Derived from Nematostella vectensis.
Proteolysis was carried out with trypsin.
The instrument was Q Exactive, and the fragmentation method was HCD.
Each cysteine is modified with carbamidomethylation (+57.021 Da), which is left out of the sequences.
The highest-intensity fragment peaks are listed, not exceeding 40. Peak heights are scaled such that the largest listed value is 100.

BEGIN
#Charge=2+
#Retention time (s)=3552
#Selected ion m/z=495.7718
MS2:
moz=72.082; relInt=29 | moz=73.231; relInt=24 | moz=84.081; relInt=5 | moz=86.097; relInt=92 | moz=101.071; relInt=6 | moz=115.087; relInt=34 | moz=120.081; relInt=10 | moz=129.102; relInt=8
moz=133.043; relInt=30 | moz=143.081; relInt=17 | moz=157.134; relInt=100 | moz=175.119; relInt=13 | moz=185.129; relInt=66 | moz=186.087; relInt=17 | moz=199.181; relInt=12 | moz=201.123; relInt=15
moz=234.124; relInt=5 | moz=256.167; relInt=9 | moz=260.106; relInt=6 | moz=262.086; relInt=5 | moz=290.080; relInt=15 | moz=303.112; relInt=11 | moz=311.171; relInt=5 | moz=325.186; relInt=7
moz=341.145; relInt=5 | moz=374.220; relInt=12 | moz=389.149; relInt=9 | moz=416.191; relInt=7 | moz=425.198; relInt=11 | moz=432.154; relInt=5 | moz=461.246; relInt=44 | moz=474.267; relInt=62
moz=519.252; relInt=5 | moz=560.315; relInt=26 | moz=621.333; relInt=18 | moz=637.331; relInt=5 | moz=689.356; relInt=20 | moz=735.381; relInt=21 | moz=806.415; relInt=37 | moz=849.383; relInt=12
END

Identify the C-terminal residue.
Arginine, i.e. R.

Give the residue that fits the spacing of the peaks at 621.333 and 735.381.
Here the gap is 114.048, a match for asparagine (N) with its residue mass of 114.043.

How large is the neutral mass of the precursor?
989.529 Da, where the mass equals 2 times (m/z − 1.00728).

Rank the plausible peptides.
ALANFPTTR [confident, 99%]

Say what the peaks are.
ion	m/z
Imm-L/I	86.097
Imm-F	120.081
a2	157.134
y1	175.119
b2	185.129
AN internal	186.087
b3	256.167
y5^2	311.171
y4	474.267
y5	621.333
y6	735.381
y7	806.415

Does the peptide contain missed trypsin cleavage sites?
Missed cleavages: none.